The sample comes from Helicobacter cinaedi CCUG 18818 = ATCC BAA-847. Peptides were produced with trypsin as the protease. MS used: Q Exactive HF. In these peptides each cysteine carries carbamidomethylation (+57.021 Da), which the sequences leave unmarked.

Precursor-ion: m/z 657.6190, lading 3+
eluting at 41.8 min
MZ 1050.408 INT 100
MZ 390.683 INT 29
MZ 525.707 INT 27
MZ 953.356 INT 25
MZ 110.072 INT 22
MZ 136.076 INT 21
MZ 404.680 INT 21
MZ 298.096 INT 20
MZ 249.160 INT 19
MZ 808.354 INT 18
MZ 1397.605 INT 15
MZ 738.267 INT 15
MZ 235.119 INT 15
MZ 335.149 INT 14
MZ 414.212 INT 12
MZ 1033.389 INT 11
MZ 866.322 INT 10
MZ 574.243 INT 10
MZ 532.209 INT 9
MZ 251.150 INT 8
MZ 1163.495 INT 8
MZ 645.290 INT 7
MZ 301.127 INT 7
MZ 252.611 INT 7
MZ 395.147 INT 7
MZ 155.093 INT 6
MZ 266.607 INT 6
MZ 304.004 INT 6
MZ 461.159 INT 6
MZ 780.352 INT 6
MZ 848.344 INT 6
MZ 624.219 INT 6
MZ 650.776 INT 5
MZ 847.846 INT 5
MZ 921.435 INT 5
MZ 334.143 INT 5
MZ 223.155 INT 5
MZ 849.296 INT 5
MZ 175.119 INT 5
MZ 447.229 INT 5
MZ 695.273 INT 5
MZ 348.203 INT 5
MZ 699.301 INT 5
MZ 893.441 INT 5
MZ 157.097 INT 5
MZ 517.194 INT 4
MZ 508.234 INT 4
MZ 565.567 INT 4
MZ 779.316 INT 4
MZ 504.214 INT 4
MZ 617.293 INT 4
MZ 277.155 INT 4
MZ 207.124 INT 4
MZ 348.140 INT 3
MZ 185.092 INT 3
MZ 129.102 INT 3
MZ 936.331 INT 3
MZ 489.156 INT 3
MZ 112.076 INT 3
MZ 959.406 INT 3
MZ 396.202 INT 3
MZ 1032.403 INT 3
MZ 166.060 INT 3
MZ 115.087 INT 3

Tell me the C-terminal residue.
Arginine, R.

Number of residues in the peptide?
The peptide has 15 residues.

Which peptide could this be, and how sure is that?
IYHCPHLPSQNCECR (confident, 99%)

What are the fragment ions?
- 1050.41: y8
- 525.71: y8^2
- 953.36: y7
- 110.07: H immonium
- 136.08: Y immonium
- 404.68: b6^2
- 298.10: HC internal
- 249.16: a2
- 808.35: b6
- 1397.61: y11
- 738.27: y5
- 235.12: PH internal
- 335.15: y2
- 414.21: b3
- 1033.39: y8-NH3
- 866.32: y6
- 574.24: b4
- 532.21: HCPH internal
- 251.15: HL internal
- 1163.50: y9
- 301.13: YH internal
- 395.15: HCP internal
- 461.16: YHC internal
- 848.34: y13^2 M+1
- 624.22: y4
- 650.78: y10^2
- 847.85: y13^2
- 921.44: b7
- 223.16: HL-CO internal
- 849.30: y6-NH3
- 175.12: y1
- 348.20: PHL internal
- 699.30: y11^2
- 893.44: a7
- 157.10: PS-CO internal
- 517.19: y8-NH3^2
- 508.23: CPHL internal
- 565.57: y13^3
- 779.32: y12^2
- 617.29: b10^2
- 277.16: b2
- 207.12: PH-CO internal
- 185.09: PS internal
- 936.33: y7-NH3
- 396.20: b3-H2O
- 1032.40: y8-H2O